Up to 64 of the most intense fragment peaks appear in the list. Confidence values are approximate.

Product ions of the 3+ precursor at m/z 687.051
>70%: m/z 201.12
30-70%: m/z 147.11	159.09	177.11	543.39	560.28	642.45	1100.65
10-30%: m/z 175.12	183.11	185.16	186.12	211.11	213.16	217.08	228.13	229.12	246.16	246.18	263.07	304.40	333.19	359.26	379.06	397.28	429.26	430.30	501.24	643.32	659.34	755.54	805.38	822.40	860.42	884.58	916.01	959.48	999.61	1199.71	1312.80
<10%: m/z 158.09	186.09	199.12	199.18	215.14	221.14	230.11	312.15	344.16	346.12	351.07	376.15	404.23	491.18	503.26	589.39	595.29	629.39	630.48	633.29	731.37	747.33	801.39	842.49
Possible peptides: {"DIM(ox)DAGKLVTDELVIALVK": "near certain"}
Modified residues: oxidation on M3
Formula: C91H159N21O30S
Calculated monoisotopic mass: 2058.1282 Da
Intensity explained: 55%
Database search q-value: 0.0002
Fragment matches: {"147.11": "y1", "246.18": "y2", "359.26": "y3", "430.30": "y4", "543.39": "y5", "642.45": "y6", "755.54": "y7", "884.58": "y8", "999.61": "y9", "1100.65": "y10", "1199.71": "y11", "1312.80": "y12", "842.49": "y16^2", "916.01": "y17^2", "229.12": "b2", "376.15": "b3", "491.18": "b4", "747.33": "b7", "860.42": "b8", "959.48": "b9", "211.11": "b2-H2O", "312.15": "b3-CH4SO", "201.12": "a2", "185.16": "internal LV-CO", "186.12": "internal GK", "213.16": "internal LV", "217.08": "internal TD", "263.07": "internal M(ox)D", "346.12": "internal TDE", "397.28": "internal LVIA"}

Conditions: Enzyme: trypsin. Note that the data were acquired on Q Exactive HF with HCD fragmentation.